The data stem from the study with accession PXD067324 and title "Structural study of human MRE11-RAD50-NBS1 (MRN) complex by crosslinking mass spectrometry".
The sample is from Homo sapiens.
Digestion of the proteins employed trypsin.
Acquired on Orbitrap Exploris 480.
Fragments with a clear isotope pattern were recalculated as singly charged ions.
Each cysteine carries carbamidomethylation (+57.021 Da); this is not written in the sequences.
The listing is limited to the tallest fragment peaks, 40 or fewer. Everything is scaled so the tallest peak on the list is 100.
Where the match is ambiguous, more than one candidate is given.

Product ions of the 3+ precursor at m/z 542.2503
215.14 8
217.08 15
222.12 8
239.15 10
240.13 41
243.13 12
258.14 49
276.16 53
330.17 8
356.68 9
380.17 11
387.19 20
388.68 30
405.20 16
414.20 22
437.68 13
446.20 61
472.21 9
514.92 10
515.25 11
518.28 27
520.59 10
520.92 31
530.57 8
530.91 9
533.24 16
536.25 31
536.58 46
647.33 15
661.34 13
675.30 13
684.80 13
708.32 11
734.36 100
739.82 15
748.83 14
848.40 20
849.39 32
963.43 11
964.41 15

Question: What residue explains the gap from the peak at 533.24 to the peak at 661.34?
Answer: The spacing comes out at 128.10. That corresponds to lysine (K), residue mass 128.09.

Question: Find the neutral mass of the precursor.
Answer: Result 1623.729 Da; calc: (m/z − 1.00728) × 3.

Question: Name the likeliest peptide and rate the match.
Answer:
#1 KQM[Oxidation]EKDN[Deamidated]SELEEK - 0.99

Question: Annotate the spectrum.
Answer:
internal EL-CO 215.14
internal SE 217.08
b2-H2O 239.15
b2-NH3 240.13
internal EL 243.13
y2-H2O 258.14
y2 276.16
internal SEL 330.17
b6-NH3^2+ 380.17
y3-H2O 387.19
b6^2+ 388.68
y3 405.20
b7-NH3^2+ 437.68
b7^2+ 446.20
y4 518.28
p-CH4SO^3+ 520.92
b4 533.24
p-H2O^3+ 536.25
p-NH3^3+ 536.58
y5 647.33
b5 661.34
b11^2+ 675.30
y11^2+ 684.80
y6 734.36
b12^2+ 739.82
y12^2+ 748.83
y7 849.39
y8 964.41

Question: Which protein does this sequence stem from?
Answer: DNA repair protein RAD50 (RAD50, Q92878), residues 280 to 292.

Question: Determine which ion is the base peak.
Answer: m/z 734.36 is labelled y6, which refers to the last 6 residues (SELEEK), charge 1+.